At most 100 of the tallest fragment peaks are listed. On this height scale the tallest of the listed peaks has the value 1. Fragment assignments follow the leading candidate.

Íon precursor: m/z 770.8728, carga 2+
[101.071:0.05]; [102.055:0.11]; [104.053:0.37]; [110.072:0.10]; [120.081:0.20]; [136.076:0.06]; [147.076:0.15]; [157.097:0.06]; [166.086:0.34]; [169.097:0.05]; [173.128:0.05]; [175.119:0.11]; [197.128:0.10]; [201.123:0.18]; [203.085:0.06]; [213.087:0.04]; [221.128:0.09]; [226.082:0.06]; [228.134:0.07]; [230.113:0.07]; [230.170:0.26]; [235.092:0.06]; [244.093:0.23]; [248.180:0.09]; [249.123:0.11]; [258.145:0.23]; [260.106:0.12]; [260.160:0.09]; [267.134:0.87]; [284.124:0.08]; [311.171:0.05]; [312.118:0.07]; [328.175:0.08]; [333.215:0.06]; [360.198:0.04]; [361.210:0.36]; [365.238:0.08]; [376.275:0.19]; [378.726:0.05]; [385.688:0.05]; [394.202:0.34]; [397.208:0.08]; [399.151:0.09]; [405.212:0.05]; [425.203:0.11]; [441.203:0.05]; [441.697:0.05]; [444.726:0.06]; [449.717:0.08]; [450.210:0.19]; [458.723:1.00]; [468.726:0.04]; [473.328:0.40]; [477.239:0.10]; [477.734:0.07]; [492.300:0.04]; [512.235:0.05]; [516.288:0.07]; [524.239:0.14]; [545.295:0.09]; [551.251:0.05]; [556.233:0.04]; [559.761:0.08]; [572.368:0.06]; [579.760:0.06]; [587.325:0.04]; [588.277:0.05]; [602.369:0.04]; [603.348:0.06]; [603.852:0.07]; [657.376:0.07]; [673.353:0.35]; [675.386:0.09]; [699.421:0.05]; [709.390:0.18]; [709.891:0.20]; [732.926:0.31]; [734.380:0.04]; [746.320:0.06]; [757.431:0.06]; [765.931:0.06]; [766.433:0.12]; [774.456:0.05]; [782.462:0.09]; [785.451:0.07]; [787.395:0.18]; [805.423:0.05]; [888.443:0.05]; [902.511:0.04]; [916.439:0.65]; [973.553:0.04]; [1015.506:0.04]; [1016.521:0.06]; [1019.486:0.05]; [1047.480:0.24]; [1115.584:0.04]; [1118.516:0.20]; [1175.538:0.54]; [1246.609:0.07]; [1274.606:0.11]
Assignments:
| m/z | ion |
|---|---|
| 166.086 | y1 |
| 267.134 | y2 |
| 361.210 | b1 |
| 545.295 | b3 |
| 673.353 | b4 |
| 787.395 | b5 |
| 916.439 | b6 |
| 1047.480 | b7 |
| 1118.516 | b8 |
| 1175.538 | b9 |
| 1274.606 | b10 |
| 249.123 | y2-H2O |
| 405.212 | y4-H2O |
| 333.215 | a1 |
| 888.443 | a6 |
| 1019.486 | a7 |
| 1246.609 | a10 |
| 228.134 | int. AGV |
| 258.145 | int. GVT |
| 260.106 | int. MAG |
| 556.233 | int. PSQNE |
| 101.071 | Imm-Q |
| 102.055 | Imm-E |
| 104.053 | Imm-M |
| 120.081 | Imm-F |
| 230.170 | intact tag |
Call: (tmt)-MPSQNEMAGVTF
Match probability: 99%
PTMs: a TMT 6/10/11-plex tag on the N-terminus | Monoisotopic mass: 1539.7264 Da | Mass error: +3.0 ppm | Explained intensity: 43% | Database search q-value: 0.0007 | Source protein: NAD(P)H:quinone oxidoreductase (wrbA, A0ABX6NCL7) | Position in protein: 178-189 | Observed mass: 1539.731 Da | Order taken from the database: P2-S3

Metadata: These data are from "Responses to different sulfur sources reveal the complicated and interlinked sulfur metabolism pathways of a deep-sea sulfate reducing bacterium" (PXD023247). Organism of origin: Oceanidesulfovibrio marinus. The sample: run type: fraction series; strain: CS1; material: cells. Digestion: trypsin. Acquired on Q Exactive Plus with HCD.